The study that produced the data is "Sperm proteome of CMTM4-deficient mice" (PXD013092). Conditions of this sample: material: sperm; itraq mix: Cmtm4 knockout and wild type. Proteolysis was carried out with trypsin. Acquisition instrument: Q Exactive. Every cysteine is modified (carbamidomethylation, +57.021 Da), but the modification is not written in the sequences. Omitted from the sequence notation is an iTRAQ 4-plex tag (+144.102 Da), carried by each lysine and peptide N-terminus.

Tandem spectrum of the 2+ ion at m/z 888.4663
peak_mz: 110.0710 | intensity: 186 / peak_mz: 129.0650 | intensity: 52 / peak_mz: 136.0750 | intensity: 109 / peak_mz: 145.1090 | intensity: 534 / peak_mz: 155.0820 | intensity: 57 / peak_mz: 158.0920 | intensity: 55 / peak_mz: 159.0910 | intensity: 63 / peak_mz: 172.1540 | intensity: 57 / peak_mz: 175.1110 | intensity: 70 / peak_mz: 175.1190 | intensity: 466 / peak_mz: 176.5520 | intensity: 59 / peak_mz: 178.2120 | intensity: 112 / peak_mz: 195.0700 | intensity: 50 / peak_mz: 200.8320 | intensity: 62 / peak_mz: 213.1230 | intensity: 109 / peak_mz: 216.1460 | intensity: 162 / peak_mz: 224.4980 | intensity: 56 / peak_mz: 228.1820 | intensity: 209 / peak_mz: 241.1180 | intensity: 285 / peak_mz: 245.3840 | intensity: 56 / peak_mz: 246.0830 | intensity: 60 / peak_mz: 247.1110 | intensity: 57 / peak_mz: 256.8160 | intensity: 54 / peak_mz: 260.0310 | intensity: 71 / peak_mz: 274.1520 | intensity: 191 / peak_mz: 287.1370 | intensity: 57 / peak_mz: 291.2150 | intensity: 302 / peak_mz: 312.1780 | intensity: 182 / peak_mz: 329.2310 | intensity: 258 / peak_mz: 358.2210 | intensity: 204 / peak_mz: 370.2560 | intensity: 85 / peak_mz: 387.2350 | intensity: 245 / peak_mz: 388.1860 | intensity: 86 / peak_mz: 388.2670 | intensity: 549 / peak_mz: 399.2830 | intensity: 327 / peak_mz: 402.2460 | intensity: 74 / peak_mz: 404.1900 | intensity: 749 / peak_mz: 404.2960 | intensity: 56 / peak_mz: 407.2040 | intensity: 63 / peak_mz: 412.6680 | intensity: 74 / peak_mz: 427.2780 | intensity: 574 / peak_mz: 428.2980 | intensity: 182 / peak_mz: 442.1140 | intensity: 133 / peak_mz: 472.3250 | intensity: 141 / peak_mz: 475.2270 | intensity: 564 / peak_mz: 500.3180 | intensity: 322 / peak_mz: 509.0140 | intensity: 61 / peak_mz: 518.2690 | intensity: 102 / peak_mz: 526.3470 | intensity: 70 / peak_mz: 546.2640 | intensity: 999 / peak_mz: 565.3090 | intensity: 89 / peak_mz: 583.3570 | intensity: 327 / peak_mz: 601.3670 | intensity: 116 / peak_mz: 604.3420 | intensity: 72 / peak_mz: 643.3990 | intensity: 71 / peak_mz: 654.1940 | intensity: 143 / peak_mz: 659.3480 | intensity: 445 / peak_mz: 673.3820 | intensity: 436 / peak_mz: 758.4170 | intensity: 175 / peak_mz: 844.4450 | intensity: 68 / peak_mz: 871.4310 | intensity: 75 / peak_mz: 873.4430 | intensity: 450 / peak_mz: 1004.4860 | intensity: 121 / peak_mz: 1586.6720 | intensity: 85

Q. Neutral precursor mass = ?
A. 1774.918 Da. Working: subtract the proton mass 1.00728 from the m/z, then multiply by 2.

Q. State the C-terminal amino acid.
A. M (methionine).

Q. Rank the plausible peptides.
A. SGDAAIVDMVPGKPM
Estimated probability: 99%

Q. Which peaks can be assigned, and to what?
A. 247.11 is y_2 | 673.38 is y_5 | 404.19 is b_3 | 475.23 is b_4 | 546.26 is b_5 | 659.35 is b_6 | 758.42 is b_7 | 873.44 is b_8 | 1004.49 is b_9 | 518.27 is a_5 | 427.28 is internal PGK | 526.35 is internal VPGK | 145.11 is tag ion

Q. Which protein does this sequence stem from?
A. Elongation factor 1-alpha 1 (Eef1a1, P10126), residues 396 to 410.

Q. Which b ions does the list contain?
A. b3, b4, b5, b6, b7, b8 and b9.

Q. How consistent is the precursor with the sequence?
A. The calculated m/z equals 888.4673; accordingly, the error equals -1.2 ppm.